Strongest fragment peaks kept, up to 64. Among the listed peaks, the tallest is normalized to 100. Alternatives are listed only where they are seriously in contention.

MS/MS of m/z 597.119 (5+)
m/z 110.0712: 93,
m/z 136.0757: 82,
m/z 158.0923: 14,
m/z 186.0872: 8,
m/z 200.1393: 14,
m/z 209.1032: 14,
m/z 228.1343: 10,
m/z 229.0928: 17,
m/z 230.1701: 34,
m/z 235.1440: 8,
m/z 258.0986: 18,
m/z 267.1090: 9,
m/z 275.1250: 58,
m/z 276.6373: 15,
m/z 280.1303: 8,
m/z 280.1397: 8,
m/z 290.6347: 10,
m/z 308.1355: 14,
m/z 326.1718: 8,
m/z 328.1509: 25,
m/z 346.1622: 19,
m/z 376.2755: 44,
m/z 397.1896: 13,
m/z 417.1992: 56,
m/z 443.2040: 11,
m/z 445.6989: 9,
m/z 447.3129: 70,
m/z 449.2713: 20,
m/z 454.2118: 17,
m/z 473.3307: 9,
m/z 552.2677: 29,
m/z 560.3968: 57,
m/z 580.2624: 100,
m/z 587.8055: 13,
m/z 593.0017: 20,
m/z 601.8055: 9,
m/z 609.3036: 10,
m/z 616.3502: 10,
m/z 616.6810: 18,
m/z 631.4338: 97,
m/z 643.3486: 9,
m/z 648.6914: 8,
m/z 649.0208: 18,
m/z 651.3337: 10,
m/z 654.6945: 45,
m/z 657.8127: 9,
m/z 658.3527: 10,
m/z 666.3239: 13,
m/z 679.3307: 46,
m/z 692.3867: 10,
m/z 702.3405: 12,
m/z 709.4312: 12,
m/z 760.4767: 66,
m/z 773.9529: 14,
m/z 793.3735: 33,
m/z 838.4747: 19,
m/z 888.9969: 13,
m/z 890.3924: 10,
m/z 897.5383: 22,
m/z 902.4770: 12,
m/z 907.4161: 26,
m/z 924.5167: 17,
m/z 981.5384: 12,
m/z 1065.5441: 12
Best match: HHAAYVNNLNATEEK[TMT6plex]YHEALAK[TMT6plex] [high, 99%]
Modified residues: a TMT 6/10/11-plex tag on K15 and a TMT 6/10/11-plex tag on K22 | Formula: C127[13C]8H207N35[15N]2O39 | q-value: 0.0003 | Source protein: Superoxide dismutase [Mn], mitochondrial (Sod2, P09671) | Position in protein: 54-75 | Species: Mus musculus | Observed mass: 2980.559 Da | Order taken from the database: K15-Y16
Peak identities: {"immonium H": 110.0712, "immonium Y": 136.0757, "internal-NA-CO": 158.0923, "internal-NA": 186.0872, "internal-NL-CO": 200.1393, "b4(2+)": 209.1032, "internal-NL": 228.1343, "internal-NN": 229.0928, "whole tag": 230.1701, "internal-HE": 267.1090, "b2": 275.1250, "internal-HAA": 280.1397, "b5(2+)": 290.6347, "b3-H2O": 328.1509, "b3": 346.1622, "y1": 376.2755, "b7(2+)": 397.1896, "b4": 417.1992, "internal-HAAY": 443.2040, "b8-NH3(2+)": 445.6989, "y2": 447.3129, "y6(2+)": 449.2713, "b8(2+)": 454.2118, "a5": 552.2677, "y3": 560.3968, "b5": 580.2624, "y11(3+)": 593.0017, "internal-EEK[TMT6plex]": 616.3502, "y12(3+)": 616.6810, "y4": 631.4338, "a6": 651.3337, "y13(3+)": 654.6945, "b6": 679.3307, "y14(3+)": 692.3867, "y8(2+)": 709.4312, "y5": 760.4767, "y9(2+)": 773.9529, "b7": 793.3735, "y10(2+)": 838.4747, "y11(2+)": 888.9969, "b8-NH3": 890.3924, "y6": 897.5383, "b8": 907.4161, "y12(2+)": 924.5167, "y13(2+)": 981.5384}

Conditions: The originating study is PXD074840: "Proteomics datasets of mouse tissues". The origin of the sample is Mus musculus. Conditions of this sample: strain: C57BL/6N; sex: male and female mixed in TMT set. The enzyme used for digestion was trypsin. Fragmentation was carried out by HCD, with Orbitrap Exploris 240 as the instrument.